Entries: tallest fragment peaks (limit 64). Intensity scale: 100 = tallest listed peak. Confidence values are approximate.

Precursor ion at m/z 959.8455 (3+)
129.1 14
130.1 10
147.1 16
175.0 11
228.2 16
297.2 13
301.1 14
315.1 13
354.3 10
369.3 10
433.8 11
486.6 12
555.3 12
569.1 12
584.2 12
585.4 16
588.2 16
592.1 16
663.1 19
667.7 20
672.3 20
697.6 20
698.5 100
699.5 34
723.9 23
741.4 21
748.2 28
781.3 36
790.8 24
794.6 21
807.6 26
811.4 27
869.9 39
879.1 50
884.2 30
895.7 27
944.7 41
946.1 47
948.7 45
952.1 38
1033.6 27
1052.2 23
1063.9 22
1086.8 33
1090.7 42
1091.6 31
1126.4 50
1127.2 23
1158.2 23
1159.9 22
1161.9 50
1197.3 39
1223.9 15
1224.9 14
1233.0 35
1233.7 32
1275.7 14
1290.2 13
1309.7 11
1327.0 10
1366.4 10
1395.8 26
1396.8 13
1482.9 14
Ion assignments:
mz,ion
147.1,y1
228.2,b2
297.2,b3-H2O
698.5,b8 or y16^2
790.8,b17^2
794.6,b9-H2O
948.7,y21^2
1033.6,y23^2
1090.7,y24^2
1126.4,y25^2
1161.9,y26^2
1197.3,y27^2
1223.9,y28-H2O^2 or y14-H2O
1233.0,y28^2
1309.7,b30^2
1366.4,b31^2
1395.8,y16
1396.8,y16 13C
1482.9,b16
Putative peptide: LNSVAAAANGLGAEKDPGRSAPGAASAAAALK (prob. 90%)
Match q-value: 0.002; Source protein: Zinc finger protein 703 (ZNF703, Q9H7S9); Position in protein: 110-141

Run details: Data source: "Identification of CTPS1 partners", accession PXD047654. Taxon: Homo sapiens. The study asks which proteins associate with the CTP synthetase CTPS1. GFP-tagged CTPS1 or GFP alone was stably expressed in CTPS1-knockout HEK293T cells and pulled down with anti-GFP beads for interactor identification by LC-MS/MS, with four independent samples per bait. Recorded for this sample: strain: HEK293T; material: cells; extract: GFP-Trap immunoprecipitate, on-bead tryptic digest. Digested with trypsin. Instrument: Orbitrap Fusion, HCD. Fragments were measured at unit resolution, so match them within 0.5 m/z.